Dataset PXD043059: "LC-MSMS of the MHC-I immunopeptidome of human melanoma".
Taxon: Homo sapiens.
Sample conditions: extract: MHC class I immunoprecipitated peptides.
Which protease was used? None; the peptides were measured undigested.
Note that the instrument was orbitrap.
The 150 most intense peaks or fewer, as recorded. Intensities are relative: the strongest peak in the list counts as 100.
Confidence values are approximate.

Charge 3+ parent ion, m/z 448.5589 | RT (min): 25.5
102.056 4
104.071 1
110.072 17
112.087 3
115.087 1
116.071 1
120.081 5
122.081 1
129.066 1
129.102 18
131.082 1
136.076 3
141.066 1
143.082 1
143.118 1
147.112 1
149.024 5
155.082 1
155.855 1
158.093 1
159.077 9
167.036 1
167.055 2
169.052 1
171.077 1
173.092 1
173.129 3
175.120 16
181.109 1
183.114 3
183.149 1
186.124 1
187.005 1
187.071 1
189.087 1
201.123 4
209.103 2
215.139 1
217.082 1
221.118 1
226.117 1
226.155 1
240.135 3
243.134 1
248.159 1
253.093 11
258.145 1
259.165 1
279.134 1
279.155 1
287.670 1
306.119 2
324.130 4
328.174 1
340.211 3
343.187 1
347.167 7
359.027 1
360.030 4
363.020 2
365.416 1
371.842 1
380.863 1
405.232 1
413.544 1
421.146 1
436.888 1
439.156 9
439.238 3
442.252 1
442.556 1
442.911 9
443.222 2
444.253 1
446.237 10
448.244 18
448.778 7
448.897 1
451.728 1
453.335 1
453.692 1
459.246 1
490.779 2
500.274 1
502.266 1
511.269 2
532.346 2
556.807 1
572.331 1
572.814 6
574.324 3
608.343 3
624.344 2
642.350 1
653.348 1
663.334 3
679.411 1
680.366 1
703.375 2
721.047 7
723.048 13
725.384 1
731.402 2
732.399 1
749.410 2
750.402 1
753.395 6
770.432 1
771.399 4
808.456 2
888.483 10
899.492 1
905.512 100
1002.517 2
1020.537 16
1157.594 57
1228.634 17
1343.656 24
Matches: {"DAHDPKYWRR": "99%"}
Mods: none
Formula: C60H86N20O16
Intensity explained: 60%
From protein: Histone-lysine N-methyltransferase 2B (KMT2B, Q9UMN6)
Protein positions: 1509-1518
Neutral mass: 1342.655 Da
Fragment ions: 175.120 (y1) | 680.366 (y4) | 808.456 (y5) | 905.512 (y6) | 1020.537 (y7) | 1157.594 (y8) | 1228.634 (y9) | 187.071 (b2) | 324.130 (b3) | 439.156 (b4) | 158.093 (y1-17) | 500.274 (y3-17) | 663.334 (y4-17) | 888.483 (y6-17) | 1002.517 (y7-18) | 306.119 (b3-18) | 421.146 (b4-18) | 159.077 (a2) | 442.556 (parent-18^3) | 1343.656 (parent) | 181.109 (int AH-28) | 209.103 (int AH) | 226.155 (int PK) | 253.093 (int HD) | 343.187 (int WR) | 731.402 (int PKYWR) | 110.072 (Imm-H) | 112.087 (Imm-R-17) | 136.076 (Imm-Y)
Further peaks fit a co-eluting peptide: EAARTLEKVGDR, 3+, precursor 448.91. Ions: 347.167 (y3) | 446.237 (y4) | 703.375 (y6) | 771.399 (b7) | 899.492 (b8)